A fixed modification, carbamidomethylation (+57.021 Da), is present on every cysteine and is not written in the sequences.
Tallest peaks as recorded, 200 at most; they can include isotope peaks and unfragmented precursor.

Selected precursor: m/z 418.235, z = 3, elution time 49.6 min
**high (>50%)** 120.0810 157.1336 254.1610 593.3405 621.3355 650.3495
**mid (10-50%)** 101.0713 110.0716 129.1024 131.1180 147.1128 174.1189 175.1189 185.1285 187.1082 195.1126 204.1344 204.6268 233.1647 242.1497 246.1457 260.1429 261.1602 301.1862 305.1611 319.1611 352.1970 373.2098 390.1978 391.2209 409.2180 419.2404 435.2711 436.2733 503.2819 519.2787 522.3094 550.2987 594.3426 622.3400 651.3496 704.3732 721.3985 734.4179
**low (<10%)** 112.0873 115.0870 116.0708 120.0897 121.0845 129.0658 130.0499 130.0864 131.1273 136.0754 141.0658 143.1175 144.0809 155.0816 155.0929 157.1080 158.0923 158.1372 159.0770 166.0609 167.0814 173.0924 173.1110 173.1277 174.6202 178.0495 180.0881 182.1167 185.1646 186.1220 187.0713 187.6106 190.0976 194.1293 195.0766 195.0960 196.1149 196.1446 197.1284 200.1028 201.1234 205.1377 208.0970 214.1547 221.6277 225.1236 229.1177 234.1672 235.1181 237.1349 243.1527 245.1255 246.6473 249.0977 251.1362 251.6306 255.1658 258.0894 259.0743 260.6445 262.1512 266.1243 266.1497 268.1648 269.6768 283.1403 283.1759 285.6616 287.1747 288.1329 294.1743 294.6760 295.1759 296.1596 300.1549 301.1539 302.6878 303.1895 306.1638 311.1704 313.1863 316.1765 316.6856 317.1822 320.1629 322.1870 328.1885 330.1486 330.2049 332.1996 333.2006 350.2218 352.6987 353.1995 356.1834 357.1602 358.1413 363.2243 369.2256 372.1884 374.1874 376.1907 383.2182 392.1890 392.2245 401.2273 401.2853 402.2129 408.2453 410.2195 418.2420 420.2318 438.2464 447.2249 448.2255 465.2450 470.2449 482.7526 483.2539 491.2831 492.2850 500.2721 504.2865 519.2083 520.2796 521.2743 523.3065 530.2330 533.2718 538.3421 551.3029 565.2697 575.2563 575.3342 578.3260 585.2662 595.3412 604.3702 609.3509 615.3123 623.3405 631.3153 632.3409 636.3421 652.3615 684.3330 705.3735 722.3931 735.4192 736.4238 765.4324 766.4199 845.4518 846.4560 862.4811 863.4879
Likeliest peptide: RPHQIADLFR
Match confidence: 99%
Modified residues: none | Elemental formula: C56H89N19O14 | Matched intensity: 38% | Cleavages seen: 8 of 9 | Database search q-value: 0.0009 | Measured neutral mass: 1251.683 Da | Order not fixed by the main ion series: R1-P2
Annotation:
175.1189,y1
322.1870,y2
435.2711,y3
550.2987,y4
621.3355,y5
311.1704,y5(2+)
734.4179,y6
862.4811,y7
500.2721,y8(2+)
254.1610,b2
391.2209,b3
519.2787,b4
260.1429,b4(2+)
316.6856,b5(2+)
157.1080,y1-H2O
158.0923,y1-NH3
305.1611,y2-NH3
533.2718,y4-NH3
845.4518,y7-NH3
237.1349,b2-NH3
373.2098,b3-H2O
187.1082,b3-H2O(2+)
251.1362,b4-H2O(2+)
251.6306,b4-NH3(2+)
363.2243,a3
491.2831,a4
300.1549,IAD internal
313.1863,QIA internal
447.2249,ADLF internal
101.0713,Q immonium
110.0716,H immonium
112.0873,R-NH3 immonium
120.0810,F immonium
121.0845,F immonium M+1
187.6106,b3-H2O(2+) M+1
255.1658,b2 M+1
260.6445,b4(2+) M+1
306.1638,y2-NH3 M+1
392.2245,b3 M+1
436.2733,y3 M+1
448.2255,ADLF internal M+1
492.2850,a4 M+1
520.2796,b4 M+1
551.3029,y4 M+1
622.3400,y5 M+1
623.3405,y5 M+2
735.4192,y6 M+1
736.4238,y6 M+2
846.4560,y7-NH3 M+1
863.4879,y7 M+1

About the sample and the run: Sample organism: Homo sapiens. Sample details: strain: VCaP; material: prostate cancer cell line. Peptides were produced with trypsin as the protease. The instrument in this experiment was Q Exactive Plus; ions were fragmented by HCD.